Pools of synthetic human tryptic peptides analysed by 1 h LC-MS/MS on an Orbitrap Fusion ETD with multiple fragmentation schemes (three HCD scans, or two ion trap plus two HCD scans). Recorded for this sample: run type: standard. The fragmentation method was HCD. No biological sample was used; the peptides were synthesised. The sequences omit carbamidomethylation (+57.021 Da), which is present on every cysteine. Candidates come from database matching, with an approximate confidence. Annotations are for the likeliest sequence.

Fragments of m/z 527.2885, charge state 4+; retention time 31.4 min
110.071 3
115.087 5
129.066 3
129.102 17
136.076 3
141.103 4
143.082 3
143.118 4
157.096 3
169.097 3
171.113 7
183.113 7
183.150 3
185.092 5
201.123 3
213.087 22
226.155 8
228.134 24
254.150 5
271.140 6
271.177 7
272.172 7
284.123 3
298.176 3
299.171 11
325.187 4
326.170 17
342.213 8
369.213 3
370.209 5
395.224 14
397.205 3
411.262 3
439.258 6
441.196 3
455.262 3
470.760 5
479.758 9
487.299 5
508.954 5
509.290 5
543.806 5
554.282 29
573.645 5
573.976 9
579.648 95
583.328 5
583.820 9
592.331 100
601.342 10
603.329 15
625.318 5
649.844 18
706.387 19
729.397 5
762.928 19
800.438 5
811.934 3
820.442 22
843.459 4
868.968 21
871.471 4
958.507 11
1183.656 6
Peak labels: 592.331 y11^2 | 579.648 y16^3 | 554.282 internal PDLLD | 228.134 b3 | 820.442 y15^2 | 213.087 internal PD | 868.968 y16^2 | 762.928 y14^2 | 706.387 y13^2 | 649.844 y12^2 | 129.102 internal GV-CO | 326.170 internal PDL | 603.329 y17^3 | 395.224 y11^3 | 299.171 b4 | 958.507 y9 | 601.342 y5 | 479.758 y9^2 | 583.820 y11-NH3^2 | 342.213 a5 | 226.155 internal PK | 171.113 internal VA | 272.172 y2 | 271.177 a4 | 1183.656 y11 | 271.140 internal AAQ | 439.258 internal PDLL | 370.209 b5 | 543.806 y10^2 | 115.087 internal AA-CO | 509.290 y14^3 M+1 | 185.092 internal PD-CO | 729.397 y6 | 583.328 y5-H2O | 800.438 y7 | 508.954 y14^3 | 487.299 y4 | 141.103 internal AP-CO | 871.471 y8 | 143.118 internal VA-CO | 143.082 internal AA | 284.123 internal APD | 455.262 internal PKSAA | 169.097 internal AP | 129.066 b2 | 811.934 y15-NH3^2 | 157.096 internal GV | 397.205 internal APDL
Assignment: AGVAAPDLLDPKSAAQNSKPR (prob. 0.99)
Modified residues: none | Formula: C90H152N28O30 | Theoretical neutral mass: 2105.1229 Da | Observed mass: 2105.125 Da